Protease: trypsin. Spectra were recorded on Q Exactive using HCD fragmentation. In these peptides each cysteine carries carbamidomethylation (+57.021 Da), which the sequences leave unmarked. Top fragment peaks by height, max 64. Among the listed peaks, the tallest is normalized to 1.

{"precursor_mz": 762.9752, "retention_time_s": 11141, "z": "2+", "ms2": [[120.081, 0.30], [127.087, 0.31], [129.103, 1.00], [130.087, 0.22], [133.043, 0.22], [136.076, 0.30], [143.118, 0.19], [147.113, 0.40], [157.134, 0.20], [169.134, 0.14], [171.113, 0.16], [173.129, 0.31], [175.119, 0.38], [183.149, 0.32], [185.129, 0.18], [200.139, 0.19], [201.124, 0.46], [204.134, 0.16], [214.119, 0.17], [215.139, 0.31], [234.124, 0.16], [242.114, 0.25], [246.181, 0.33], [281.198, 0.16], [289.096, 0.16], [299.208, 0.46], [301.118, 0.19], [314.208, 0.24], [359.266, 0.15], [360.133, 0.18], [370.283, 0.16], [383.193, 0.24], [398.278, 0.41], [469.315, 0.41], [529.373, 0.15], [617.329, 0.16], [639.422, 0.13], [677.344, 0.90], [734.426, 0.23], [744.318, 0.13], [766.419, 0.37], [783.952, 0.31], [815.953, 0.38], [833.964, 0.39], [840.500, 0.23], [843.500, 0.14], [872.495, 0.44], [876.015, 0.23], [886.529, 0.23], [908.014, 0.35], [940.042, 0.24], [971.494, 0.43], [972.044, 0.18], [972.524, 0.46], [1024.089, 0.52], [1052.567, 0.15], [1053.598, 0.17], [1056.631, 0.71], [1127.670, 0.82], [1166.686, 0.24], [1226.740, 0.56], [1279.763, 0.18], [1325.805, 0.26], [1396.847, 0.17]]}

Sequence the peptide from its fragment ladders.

Charge 2+ and m/z 762.9752 put the neutral mass of the precursor at 1523.936 Da.

Series: y; read from: C-terminus; start: water plus a proton (19.018):
y1 147.113: +128.095 = K
y2 246.181: +99.068 = V
y3 359.266: +113.085 = L/I
y5 529.373: +170.107 = a gap, perhaps A + V, or G + L/I
y 886.529: +357.156 = an open gap
y 1056.631: +170.102 = a gap, perhaps A + V, or G + L/I
y 1127.670: +71.039 = A
y 1226.740: +99.070 = V
y 1325.805: +99.065 = V
y 1396.847: +71.042 = A
Taking the last y ion from MH+ leaves 128.10 = K

Beginning at a proton (1.007), read the b ions from the N-terminus:
b2 200.139: +199.132 = a gap, perhaps A + K
b3 299.208: +99.069 = V
b4 398.278: +99.070 = V
b5 469.315: +71.037 = A
b7 639.422: +170.107 = a gap, perhaps A + V, or G + L/I
b 1053.598: +414.176 = an open gap
b 1166.686: +113.088 = L/I
b 1279.763: +113.077 = L/I
From: last b ion; to: whole peptide (MH+ - H2O); difference: 227.17 = a gap, perhaps K + V

b 1053.598 plus y 529.373 differs from the neutral mass plus two protons by 57.02 = G

What the steps support is KAVVA[gap 170.107][gap 357.156]GLLVK; they leave the rest open. L is written for L/I.

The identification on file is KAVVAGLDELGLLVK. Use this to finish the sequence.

Gap 170.107 -> GL (170.106)
Gap 357.156 -> DEL (357.154)
Total: 1523.929 Da calculated, 1523.936 Da from the precursor.

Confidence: 0.99
Annotated peaks: 147.11 is y1 +K | 246.18 is y2 +V | 359.27 is y3 +L | 529.37 is y5 +GL | 886.53 is y8 +DEL | 1056.63 is y10 +GL | 1127.67 is y11 +A | 1226.74 is y12 +V | 1325.81 is y13 +V | 1396.85 is y14 +A | 200.14 is b2 +KA | 299.21 is b3 +V | 398.28 is b4 +V | 469.32 is b5 +A | 639.42 is b7 +GL | 1053.60 is b11 | 1166.69 is b12 +L | 1279.76 is b13 +L | 129.10 is y1-H2O | 130.09 is y1-NH3 | 281.20 is b3-H2O | 370.28 is a4